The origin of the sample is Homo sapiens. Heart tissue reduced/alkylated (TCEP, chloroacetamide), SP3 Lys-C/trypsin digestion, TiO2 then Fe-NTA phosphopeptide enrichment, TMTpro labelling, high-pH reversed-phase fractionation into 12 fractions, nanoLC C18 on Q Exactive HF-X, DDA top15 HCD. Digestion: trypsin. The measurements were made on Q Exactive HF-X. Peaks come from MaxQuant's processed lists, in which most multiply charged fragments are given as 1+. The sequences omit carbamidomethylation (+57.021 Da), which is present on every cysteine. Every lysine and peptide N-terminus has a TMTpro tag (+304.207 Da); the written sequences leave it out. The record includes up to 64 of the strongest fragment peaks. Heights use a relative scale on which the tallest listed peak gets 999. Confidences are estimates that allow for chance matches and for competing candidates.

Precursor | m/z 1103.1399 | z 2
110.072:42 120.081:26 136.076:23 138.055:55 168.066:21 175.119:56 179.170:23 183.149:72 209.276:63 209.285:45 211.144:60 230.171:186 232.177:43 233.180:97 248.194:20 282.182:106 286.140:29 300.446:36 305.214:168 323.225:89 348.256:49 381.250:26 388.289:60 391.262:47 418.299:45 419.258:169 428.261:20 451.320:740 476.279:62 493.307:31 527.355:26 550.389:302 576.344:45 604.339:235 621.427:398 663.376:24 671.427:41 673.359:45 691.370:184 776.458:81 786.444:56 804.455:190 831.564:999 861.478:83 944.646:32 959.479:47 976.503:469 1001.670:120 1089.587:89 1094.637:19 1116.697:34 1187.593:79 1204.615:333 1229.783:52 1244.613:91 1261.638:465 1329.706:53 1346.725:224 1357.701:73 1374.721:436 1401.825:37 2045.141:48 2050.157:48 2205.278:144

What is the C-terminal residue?
Lysine, symbol K.

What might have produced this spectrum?
NGQSLGDLDGIPIAVK (confidence 99%)

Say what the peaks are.
831.564 y5
451.320 y1
976.503 b7
1261.638 b10
1374.721 b11
621.427 y3
1204.615 b9
550.389 y2
604.339 b3
1346.725 a11
804.455 b5
691.370 b4
419.258 b1
305.214 intact tag
2205.278 precursor
1001.670 y7
282.182 internal-PIA
1244.613 b10-NH3
1089.587 b8
861.478 b6
776.458 a5
1187.593 b9-NH3
1357.701 b11-NH3
183.149 internal-IP-CO
476.279 b2
211.144 internal-IP
786.444 b5-H2O
1229.783 y9
959.479 b7-NH3
391.262 a1
673.359 b4-H2O
576.344 a3
1401.825 y11
1116.697 y8
944.646 y6
286.140 internal-LGD
381.250 internal-GIPI
663.376 a4
1094.637 precursor-NH3^2+

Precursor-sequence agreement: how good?
The calculated m/z equals 1103.1404; accordingly, the error equals -0.4 ppm.

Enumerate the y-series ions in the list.
y1, y2, y3, y5, y6, y7, y8, y9 and y11.